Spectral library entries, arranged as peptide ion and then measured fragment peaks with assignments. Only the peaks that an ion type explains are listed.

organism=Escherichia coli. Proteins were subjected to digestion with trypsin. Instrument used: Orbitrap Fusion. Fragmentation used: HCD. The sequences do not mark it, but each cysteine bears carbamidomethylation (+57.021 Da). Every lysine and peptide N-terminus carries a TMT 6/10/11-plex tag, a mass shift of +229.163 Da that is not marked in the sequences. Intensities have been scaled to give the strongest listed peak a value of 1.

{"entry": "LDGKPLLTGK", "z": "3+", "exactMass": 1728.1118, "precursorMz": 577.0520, "Mz": [872.574, 857.572, 760.520, 693.947, 677.436, 648.925, 647.436, 636.433, 607.922, 598.401, 571.048, 541.859, 534.352, 515.310, 485.317, 458.288, 436.791, 433.304, 415.293, 376.282, 343.261, 315.266], "h": [0.065, 0.749, 0.081, 0.383, 0.046, 0.132, 0.288, 1.000, 0.048, 0.322, 0.129, 0.443, 0.508, 0.061, 0.092, 0.651, 0.527, 0.275, 0.107, 0.158, 0.170, 0.123], "label": ["b4", "y6", "y5", "y9²⁺", "b9²⁺", "b8²⁺", "y4", "y8²⁺", "y7²⁺", "b7²⁺", "p-H2O³⁺", "b6²⁺", "y3", "b3", "b5²⁺", "b2", "b4²⁺", "y2", "y2-H2O", "y1", "b1", "a1"]}
Posterior probability: 99%

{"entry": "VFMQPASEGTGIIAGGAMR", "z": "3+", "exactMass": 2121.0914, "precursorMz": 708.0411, "Mz": [1387.697, 1369.687, 1334.665, 1316.655, 1290.644, 1277.643, 1272.634, 1219.608, 1201.597, 1176.595, 1132.576, 1119.575, 1114.566, 1101.564, 1003.534, 990.533, 985.523, 972.521, 962.538, 946.512, 903.501, 886.474, 875.506, 845.465, 832.464, 788.444, 735.411, 685.349, 675.360, 658.334, 636.819, 607.353, 579.359, 562.276, 545.251, 491.239, 474.213, 442.193, 434.218, 385.172, 360.170, 306.159, 289.133, 274.103, 257.124, 256.129, 238.118, 217.082, 199.071, 189.087, 186.087, 175.119, 169.097, 159.076, 158.092, 141.102, 141.066], "h": [0.031, 0.024, 0.060, 0.014, 0.029, 0.014, 0.021, 0.162, 0.066, 0.025, 0.065, 0.055, 0.033, 0.015, 0.213, 0.069, 0.055, 0.033, 0.014, 0.084, 0.182, 0.016, 0.031, 0.249, 0.016, 0.096, 1.000, 0.016, 0.416, 0.017, 0.012, 0.391, 0.041, 0.335, 0.030, 0.250, 0.032, 0.018, 0.049, 0.024, 0.016, 0.023, 0.056, 0.025, 0.024, 0.064, 0.086, 0.040, 0.019, 0.016, 0.022, 0.088, 0.056, 0.025, 0.023, 0.040, 0.015], "label": ["y15", "y15-H2O", "b11", "b11-H2O", "y14", "b10", "y14-H2O", "y13", "y13-H2O", "b9", "y12", "b8", "y12-H2O", "b8-H2O", "y11", "b7", "y11-H2O", "b7-H2O", "a7", "y10", "b6", "b6-NH3", "a6", "y9", "b5", "y8", "b4", "y15-H2O²⁺", "y7", "y7-NH3", "y14-H2O²⁺", "b3", "a3", "y6", "y6-NH3", "y5", "y5-NH3", "int PASEG", "y4", "int PASE", "y3-NH3", "y2", "y2-NH3", "int SEG", "int AGGA", "int PAS", "int PAS-H2O", "int SE", "int SE-H2O", "int SE-CO", "int AGG", "y1", "int PA", "int AS", "y1-NH3", "int PA-CO", "int AS-H2O"]}
Posterior probability: 99%